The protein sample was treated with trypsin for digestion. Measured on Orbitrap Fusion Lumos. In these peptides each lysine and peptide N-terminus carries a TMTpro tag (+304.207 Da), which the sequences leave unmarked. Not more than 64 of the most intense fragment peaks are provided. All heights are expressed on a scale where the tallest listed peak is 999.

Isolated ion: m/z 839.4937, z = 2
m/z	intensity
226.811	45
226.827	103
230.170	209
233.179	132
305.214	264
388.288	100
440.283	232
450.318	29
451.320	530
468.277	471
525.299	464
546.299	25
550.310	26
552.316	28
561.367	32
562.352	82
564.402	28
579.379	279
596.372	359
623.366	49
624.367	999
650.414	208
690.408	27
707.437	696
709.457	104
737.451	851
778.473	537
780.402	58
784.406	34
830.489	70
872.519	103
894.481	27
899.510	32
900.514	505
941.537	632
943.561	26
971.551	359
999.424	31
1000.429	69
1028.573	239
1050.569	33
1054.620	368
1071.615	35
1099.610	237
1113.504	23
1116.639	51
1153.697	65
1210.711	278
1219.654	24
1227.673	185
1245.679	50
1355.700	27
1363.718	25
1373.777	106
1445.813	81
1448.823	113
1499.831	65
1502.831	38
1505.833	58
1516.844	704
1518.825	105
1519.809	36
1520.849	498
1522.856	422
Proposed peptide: YGVIYAGAQK
ID confidence: confident, 99%
Modified residues: only the fixed ones
Molecular formula: C66[13C]14H126N14[15N]4O20
Error: -1.1 ppm
Backbone bonds with an ion: 9 of 9
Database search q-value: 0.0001
Order not shown by the fragments: none
Peak labels:
  451.320 y1
  579.379 y2
  650.414 y3
  707.437 y4
  778.473 y5
  941.537 y6
  1054.620 y7
  1153.697 y8
  1210.711 y9
  468.277 b1
  525.299 b2
  624.367 b3
  737.451 b4
  900.514 b5
  971.551 b6
  1028.573 b7
  1099.610 b8
  1227.673 b9
  561.367 y2-H2O
  562.352 y2-NH3
  690.408 y4-NH3
  440.283 a1
  596.372 a3
  709.457 a4
  872.519 a5
  943.561 a6
  1071.615 a8
  830.489 parent-H2O^2
  305.214 cleaved tag